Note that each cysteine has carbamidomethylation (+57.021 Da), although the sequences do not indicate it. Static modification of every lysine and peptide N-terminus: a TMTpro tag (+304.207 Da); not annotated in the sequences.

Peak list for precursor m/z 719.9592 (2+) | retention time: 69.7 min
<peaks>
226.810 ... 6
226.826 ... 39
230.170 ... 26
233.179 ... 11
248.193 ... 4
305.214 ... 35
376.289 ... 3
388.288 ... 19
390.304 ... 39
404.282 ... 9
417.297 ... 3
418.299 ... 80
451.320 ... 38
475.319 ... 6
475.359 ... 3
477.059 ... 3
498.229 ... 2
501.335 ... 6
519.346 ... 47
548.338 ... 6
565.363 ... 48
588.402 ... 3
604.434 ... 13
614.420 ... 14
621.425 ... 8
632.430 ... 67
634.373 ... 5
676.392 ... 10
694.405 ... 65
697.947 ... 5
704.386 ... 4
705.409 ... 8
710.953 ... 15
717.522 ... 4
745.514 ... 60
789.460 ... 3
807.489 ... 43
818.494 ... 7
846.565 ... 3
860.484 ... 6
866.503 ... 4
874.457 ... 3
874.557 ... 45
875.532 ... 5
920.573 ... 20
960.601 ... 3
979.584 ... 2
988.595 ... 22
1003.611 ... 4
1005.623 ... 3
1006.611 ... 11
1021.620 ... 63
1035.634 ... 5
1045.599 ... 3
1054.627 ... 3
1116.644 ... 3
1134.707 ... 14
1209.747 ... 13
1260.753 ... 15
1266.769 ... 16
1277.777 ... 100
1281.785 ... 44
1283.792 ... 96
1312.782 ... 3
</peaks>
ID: ITLIENK - very high, 99%
Modifications: only the fixed ones
Chemical formula: C53[13C]14H117N11[15N]4O18
Precursor mass error: -0.9 ppm
Intensity explained: 59%
Bonds covered: 6 of 6
Peak assignments: y1 451.320; y2 565.363; y3 694.405; y4 807.489; y5 920.573; y6 1021.620; b1 418.299; b2 519.346; b3 632.430; b4 745.514; b5 874.557; b6 988.595; y2-NH3 548.338; y3-H2O 676.392; y6-H2O 1003.611; b2-H2O 501.335; b3-H2O 614.420; a1 390.304; a3 604.434; a4 717.522; a5 846.565; a6 960.601; p-H2O(2+) 710.953; cleaved tag 305.214

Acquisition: Proteins were cut into peptides with trypsin. Tandem mass spectra were obtained on Orbitrap Fusion Lumos.